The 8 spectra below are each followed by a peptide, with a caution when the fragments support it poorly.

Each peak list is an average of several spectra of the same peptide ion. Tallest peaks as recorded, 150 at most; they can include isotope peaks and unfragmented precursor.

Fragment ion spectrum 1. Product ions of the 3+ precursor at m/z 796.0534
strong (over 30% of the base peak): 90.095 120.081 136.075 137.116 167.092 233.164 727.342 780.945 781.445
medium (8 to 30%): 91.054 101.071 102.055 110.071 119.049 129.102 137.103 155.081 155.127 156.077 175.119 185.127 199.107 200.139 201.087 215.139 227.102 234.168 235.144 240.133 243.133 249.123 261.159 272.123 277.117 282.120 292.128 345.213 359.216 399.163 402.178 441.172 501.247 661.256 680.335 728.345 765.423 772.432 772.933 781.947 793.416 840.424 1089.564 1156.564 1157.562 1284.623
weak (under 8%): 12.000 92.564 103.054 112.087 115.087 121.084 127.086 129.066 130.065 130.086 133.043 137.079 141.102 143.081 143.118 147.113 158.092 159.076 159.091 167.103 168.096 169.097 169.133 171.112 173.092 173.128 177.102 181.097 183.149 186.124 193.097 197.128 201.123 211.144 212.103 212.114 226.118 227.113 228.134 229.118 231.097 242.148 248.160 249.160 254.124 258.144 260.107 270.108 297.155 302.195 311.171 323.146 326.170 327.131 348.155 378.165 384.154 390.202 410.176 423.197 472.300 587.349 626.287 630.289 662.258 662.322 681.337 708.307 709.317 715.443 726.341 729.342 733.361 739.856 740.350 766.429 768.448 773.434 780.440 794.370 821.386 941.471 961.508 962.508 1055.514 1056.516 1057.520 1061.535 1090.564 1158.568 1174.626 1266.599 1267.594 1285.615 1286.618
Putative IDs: {"IFEAAELSH[+57.0215]QTNTLPEVC[+57.0215]GR[+57.0215]": "45%", "IFEAAE[+57.0215]LSHQTNTLPEVC[+57.0215]GR[+57.0215]": "10%", "something else": "45%"}
The site of the modification is ambiguous.
Ions assigned under the best match:
261.159	b2
390.202	b3
1055.514	b9
1284.623	b11
1266.599	b11-H2O
1267.594	b11-NH3
233.164	a2
101.071	imm Q
102.055	imm E
110.071	imm H
120.081	imm F
133.043	imm C(cam)
121.084	imm F isotope
234.168	a2 isotope
1056.516	b9 isotope
1057.520	b9 2nd isotope
1285.615	b11 isotope
1286.618	b11 2nd isotope

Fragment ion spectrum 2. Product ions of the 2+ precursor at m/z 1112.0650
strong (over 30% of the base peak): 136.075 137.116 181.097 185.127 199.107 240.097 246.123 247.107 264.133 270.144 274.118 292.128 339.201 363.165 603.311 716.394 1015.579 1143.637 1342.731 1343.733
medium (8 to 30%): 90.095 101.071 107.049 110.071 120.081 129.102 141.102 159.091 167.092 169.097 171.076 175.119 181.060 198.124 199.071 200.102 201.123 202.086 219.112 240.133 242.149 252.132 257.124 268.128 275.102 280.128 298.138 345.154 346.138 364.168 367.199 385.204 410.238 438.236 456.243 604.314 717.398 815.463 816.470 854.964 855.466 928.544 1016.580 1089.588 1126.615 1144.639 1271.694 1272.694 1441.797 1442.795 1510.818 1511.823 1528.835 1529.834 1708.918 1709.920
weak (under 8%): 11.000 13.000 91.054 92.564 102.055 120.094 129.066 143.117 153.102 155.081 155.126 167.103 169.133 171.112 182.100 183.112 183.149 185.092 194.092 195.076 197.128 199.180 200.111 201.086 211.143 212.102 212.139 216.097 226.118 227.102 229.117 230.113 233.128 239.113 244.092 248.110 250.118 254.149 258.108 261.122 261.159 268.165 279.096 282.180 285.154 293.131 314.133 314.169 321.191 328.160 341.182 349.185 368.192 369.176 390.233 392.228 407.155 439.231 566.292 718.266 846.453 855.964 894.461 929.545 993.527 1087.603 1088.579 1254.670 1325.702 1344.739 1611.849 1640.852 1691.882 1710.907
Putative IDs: {"QYAPM[+57.0215]SVAQQSLVLFAAER[+57.0215]": "60%", "something else": "40%"}
Ions assigned:
292.128	b2
363.165	b3
274.118	b2-H2O
275.102	b2-NH3
345.154	b3-H2O
346.138	b3-NH3
718.266	b6-NH3
101.071	a1
264.133	a2
102.055	imm E
120.081	imm F
136.075	imm Y
293.131	b2 isotope
364.168	b3 isotope

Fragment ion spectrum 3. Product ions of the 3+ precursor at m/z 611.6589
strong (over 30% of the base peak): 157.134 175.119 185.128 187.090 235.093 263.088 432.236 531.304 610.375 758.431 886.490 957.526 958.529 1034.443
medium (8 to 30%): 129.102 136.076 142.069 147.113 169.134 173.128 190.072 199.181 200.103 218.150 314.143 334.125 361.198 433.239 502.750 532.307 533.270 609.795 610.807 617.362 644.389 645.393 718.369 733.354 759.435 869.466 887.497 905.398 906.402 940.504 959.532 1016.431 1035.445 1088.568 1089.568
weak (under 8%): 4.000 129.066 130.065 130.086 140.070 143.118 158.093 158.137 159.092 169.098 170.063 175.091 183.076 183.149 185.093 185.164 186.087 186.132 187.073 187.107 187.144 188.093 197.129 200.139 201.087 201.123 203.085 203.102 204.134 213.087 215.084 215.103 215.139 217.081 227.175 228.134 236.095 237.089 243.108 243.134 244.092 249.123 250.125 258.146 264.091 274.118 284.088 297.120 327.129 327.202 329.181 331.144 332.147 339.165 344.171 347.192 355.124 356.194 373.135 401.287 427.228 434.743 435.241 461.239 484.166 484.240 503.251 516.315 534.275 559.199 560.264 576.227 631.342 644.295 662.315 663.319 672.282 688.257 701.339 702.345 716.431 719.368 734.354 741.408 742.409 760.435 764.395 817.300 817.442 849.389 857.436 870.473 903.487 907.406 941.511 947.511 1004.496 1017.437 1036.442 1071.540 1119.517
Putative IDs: {"VAGLTRM[+15.9949]MAQNIVAWR": "80%", "VAGLTRMM[+15.9949]AQNIVAWR": "15%"}
The site of the modification is ambiguous.
Ions assigned under the best match:
175.119	y1
361.198	y2
432.236	y3
531.304	y4
644.389	y5
758.431	y6
886.490	y7
957.526	y8
1088.568	y9
228.134	b3
158.093	y1-NH3
344.171	y2-NH3
741.408	y6-NH3
869.466	y7-NH3
940.504	y8-NH3
1071.540	y9-NH3
609.795	y10-NH3++
143.118	a2
200.139	a3
314.143	internal AQN
327.202	internal NIV
331.144	internal MAQ
356.194	internal QNI
427.228	internal AQNI
159.092	imm W
332.147	internal MAQ isotope
433.239	y3 isotope
532.307	y4 isotope
645.393	y5 isotope
742.409	y6-NH3 isotope
759.435	y6 isotope
760.435	y6 2nd isotope
870.473	y7-NH3 isotope
887.497	y7 isotope
941.511	y8-NH3 isotope
958.529	y8 isotope
959.532	y8 2nd isotope
1089.568	y9 isotope

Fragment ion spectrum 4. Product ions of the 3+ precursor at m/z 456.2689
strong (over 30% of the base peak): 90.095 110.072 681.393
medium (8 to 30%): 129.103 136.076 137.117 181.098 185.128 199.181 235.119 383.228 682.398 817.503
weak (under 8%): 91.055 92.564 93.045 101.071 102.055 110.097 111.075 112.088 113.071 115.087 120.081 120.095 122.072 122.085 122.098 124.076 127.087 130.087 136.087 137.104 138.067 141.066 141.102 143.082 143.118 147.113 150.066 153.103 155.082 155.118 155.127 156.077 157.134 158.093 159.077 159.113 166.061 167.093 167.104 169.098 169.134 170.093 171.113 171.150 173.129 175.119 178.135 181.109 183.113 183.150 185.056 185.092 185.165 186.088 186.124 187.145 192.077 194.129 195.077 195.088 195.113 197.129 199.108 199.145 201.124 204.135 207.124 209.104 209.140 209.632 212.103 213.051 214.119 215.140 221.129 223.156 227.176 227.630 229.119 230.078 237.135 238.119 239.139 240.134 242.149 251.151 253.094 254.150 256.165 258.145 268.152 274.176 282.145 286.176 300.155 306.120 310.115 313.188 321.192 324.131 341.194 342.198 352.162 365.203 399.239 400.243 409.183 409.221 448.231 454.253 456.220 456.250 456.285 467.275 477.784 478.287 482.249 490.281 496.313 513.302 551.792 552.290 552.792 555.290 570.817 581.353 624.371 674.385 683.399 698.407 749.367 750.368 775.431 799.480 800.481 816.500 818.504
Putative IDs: {"LLDAHK[+8.0142]GQLPTR[+10.0083]": "99%"}
Ions assigned:
185.128	y1
286.176	y2
383.228	y3
496.313	y4
624.371	y5
681.393	y6
817.503	y7
477.784	y8++
513.302	y9++
570.817	y10++
227.176	b2
183.113	y3-H2O++
199.181	a2
300.155	internal LDA
324.131	internal DAH
101.071	imm Q
110.072	imm H
111.075	imm H isotope
478.287	y8++ isotope
682.398	y6 isotope
683.399	y6 2nd isotope
818.504	y7 isotope

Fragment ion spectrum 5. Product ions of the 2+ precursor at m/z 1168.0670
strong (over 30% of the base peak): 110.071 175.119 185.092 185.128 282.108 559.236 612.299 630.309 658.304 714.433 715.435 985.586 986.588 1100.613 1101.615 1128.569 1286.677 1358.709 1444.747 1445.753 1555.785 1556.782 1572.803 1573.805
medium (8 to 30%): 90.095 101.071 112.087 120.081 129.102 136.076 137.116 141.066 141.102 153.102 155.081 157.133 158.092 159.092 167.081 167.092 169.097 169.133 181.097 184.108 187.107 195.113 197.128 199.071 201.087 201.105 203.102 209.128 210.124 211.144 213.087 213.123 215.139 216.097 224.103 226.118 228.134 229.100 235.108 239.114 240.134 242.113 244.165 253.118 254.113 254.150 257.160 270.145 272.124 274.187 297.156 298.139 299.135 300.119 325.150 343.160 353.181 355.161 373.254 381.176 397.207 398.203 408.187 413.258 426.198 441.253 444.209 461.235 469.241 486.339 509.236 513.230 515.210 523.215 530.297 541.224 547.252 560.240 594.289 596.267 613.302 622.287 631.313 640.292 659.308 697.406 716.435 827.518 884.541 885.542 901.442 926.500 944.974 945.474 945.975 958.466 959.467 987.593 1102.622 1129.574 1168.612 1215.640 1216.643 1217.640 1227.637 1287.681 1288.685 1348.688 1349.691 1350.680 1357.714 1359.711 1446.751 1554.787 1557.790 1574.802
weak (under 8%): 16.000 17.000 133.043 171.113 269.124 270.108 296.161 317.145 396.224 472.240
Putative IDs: {"ASTTM[+57.0215]DVQSAADDTGLPMLVVR": "85%", "ASTTMD[+57.0215]VQSAADDTGLPMLVVR": "15%"}
The site of the modification is ambiguous.
Ions assigned under the best match:
175.119	y1
274.187	y2
373.254	y3
486.339	y4
714.433	y6
827.518	y7
884.541	y8
985.586	y9
1100.613	y10
1215.640	y11
1286.677	y12
1357.714	y13
1444.747	y14
1572.803	y15
158.092	y1-NH3
257.160	y2-NH3
697.406	y6-NH3
1554.787	y15-H2O
1555.785	y15-NH3
141.066	b2-H2O
242.113	b3-H2O
343.160	b4-H2O
441.253	internal PMLV
101.071	imm Q
112.087	imm R-NH3
715.435	y6 isotope
716.435	y6 2nd isotope
885.542	y8 isotope
986.588	y9 isotope
987.593	y9 2nd isotope
1101.615	y10 isotope
1102.622	y10 2nd isotope
1216.643	y11 isotope
1217.640	y11 2nd isotope
1287.681	y12 isotope
1288.685	y12 2nd isotope
1358.709	y13 isotope
1359.711	y13 2nd isotope
1445.753	y14 isotope
1446.751	y14 2nd isotope
1556.782	y15-NH3 isotope
1557.790	y15-NH3 2nd isotope
1573.805	y15 isotope
1574.802	y15 2nd isotope

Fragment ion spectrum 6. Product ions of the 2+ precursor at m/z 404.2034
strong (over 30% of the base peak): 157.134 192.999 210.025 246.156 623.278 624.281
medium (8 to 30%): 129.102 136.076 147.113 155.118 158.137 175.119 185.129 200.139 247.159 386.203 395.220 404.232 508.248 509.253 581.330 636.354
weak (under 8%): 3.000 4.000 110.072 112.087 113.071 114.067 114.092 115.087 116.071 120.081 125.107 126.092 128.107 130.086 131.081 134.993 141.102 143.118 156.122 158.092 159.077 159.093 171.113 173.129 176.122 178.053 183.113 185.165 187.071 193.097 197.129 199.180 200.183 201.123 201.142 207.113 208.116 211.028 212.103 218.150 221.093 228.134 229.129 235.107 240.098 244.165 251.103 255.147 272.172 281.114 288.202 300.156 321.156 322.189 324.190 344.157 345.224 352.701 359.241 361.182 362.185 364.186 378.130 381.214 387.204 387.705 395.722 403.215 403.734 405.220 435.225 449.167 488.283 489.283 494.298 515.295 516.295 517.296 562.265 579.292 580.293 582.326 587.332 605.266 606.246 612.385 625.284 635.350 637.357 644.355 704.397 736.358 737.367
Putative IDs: {"AIDFDAR": "99%"}
Ions assigned:
175.119	y1
246.156	y2
361.182	y3
508.248	y4
623.278	y5
736.358	y6
185.129	b2
300.156	b3
158.092	y1-NH3
229.129	y2-NH3
344.157	y3-NH3
605.266	y5-H2O
606.246	y5-NH3
157.134	a2
159.077	internal DA-CO
187.071	internal DA
378.130	internal DFD
449.167	internal DFDA
112.087	imm R-NH3
120.081	imm F
158.137	a2 isotope
159.093	y1-NH3 isotope
176.122	y1 isotope
247.159	y2 isotope
362.185	y3 isotope
509.253	y4 isotope
624.281	y5 isotope
625.284	y5 2nd isotope
737.367	y6 isotope

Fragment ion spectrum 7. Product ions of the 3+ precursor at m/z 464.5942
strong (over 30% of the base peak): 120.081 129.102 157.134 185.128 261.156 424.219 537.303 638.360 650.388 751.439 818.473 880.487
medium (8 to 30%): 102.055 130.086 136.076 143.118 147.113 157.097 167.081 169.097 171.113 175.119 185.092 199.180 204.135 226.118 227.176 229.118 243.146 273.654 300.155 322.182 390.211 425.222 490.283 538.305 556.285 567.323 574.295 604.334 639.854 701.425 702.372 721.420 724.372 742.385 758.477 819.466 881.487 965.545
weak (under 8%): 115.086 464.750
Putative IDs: {"[+42.0106]-AANKFPAIIYGGK": "99%"}
Ions assigned:
147.113	y1
204.135	y2
261.156	y3
424.219	y4
537.303	y5
650.388	y6
721.420	y7
818.473	y8
965.545	y9
604.334	y11++
639.854	y12++
185.092	b2
574.295	b5
742.385	b7
129.102	y1-H2O
130.086	y1-NH3
243.146	y3-H2O
167.081	b2-H2O
556.285	b5-H2O
724.372	b7-H2O
157.097	a2
157.134	internal AI-CO
169.097	internal PA
185.128	internal AI
199.180	internal II-CO
227.176	internal II
390.211	internal NKF
120.081	imm F
136.076	imm Y
425.222	y4 isotope
538.305	y5 isotope
819.466	y8 isotope

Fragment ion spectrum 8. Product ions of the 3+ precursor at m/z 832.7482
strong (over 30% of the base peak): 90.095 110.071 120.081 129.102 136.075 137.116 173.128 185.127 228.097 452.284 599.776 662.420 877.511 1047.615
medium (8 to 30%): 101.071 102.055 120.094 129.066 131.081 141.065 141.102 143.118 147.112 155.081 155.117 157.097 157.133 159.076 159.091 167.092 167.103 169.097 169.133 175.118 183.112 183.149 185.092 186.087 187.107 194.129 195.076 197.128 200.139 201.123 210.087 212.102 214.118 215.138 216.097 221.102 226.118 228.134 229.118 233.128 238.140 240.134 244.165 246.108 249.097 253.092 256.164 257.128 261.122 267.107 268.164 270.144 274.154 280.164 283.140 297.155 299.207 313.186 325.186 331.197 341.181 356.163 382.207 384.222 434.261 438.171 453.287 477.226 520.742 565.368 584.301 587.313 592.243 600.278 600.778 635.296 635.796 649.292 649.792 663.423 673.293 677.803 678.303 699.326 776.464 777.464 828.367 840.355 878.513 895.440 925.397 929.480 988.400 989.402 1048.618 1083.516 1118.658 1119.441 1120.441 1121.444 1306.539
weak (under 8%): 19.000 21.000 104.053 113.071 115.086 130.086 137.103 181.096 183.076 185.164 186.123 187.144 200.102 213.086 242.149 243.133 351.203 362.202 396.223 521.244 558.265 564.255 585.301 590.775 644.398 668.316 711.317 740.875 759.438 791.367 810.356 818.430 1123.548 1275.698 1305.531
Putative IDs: {"ASSIEHDGQAM[+57.0215]FAGLTNPLPVAR[+57.0215]": "55%", "something else": "45%"}
Ions assigned:
159.076	b2
246.108	b3
925.397	b9
141.065	b2-H2O
228.097	b3-H2O
341.181	b4-H2O
828.367	b16-H2O++
131.081	a2
101.071	imm Q
102.055	imm E
104.053	imm M
110.071	imm H
120.081	imm F

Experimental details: The sample analysed here came from Escherichia coli. For these spectra the fragmentation method was HCD.